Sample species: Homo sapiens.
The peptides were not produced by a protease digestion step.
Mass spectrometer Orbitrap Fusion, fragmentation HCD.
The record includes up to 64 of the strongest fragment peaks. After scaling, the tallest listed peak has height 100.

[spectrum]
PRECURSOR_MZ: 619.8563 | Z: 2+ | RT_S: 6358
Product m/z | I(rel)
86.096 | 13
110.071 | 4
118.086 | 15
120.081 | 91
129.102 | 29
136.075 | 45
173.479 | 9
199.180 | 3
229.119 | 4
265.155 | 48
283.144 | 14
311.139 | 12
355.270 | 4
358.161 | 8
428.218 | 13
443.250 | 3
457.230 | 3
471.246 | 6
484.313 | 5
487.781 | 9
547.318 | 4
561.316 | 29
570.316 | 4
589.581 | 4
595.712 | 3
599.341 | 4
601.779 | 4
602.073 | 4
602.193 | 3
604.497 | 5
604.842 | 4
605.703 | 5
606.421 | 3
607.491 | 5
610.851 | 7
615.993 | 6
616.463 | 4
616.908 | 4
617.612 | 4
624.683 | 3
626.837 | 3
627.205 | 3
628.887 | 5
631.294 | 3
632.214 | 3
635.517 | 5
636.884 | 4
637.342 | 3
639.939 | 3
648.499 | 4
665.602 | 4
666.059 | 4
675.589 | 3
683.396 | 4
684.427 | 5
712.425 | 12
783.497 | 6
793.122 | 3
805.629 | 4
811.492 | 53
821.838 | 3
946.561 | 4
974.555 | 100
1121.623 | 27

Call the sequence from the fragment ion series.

The precursor appears at m/z 619.8563 with charge 2+; its neutral mass is 1237.698 Da.

Beginning at water plus a proton (19.018), read the y ions from the C-terminus:
y1 118.086: +99.068 = V
y2 265.155: +147.069 = F
y3 428.218: +163.063 = Y
Remainder from the last y ion to MH+: 810.49 = a stretch of undetermined residues

b ladder, starting at 1.007 for a proton, read from the N-terminus:
b? 355.270: +354.263 = a stretch of undetermined residues
b? 484.313: +129.043 = E
b? 599.341: +115.028 = D
b? 712.425: +113.084 = L/I
b? 811.492: +99.067 = V
b? 974.555: +163.063 = Y
b? 1121.623: +147.068 = F
Difference between MH+ less water and the last b ion: 99.07 = V

From these steps alone: [354.263 Da]EDLVYFV. Read L as L or I.

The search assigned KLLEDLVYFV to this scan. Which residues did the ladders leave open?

KLL accounts for the 354.263 gap (calc. 354.263).
Whole peptide: calculated 1237.696 Da, measured 1237.698.

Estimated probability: 99%
Labelled peaks: 86.096 is immonium L/I, 118.086 is y1, 120.081 is immonium F, 136.075 is immonium Y, 229.119 is int DL, 265.155 is y2, 283.144 is int YF-CO, 311.139 is int YF, 355.270 is b3, 358.161 is int LED, 428.218 is y3, 457.230 is int EDLV, 471.246 is int LLED, 484.313 is b4, 487.781 is b8^2+, 561.316 is b9^2+, 599.341 is b5, 610.851 is precursor-H2O^2+, 684.427 is a6, 712.425 is b6, 783.497 is a7, 811.492 is b7, 946.561 is a8, 974.555 is b8, 1121.623 is b9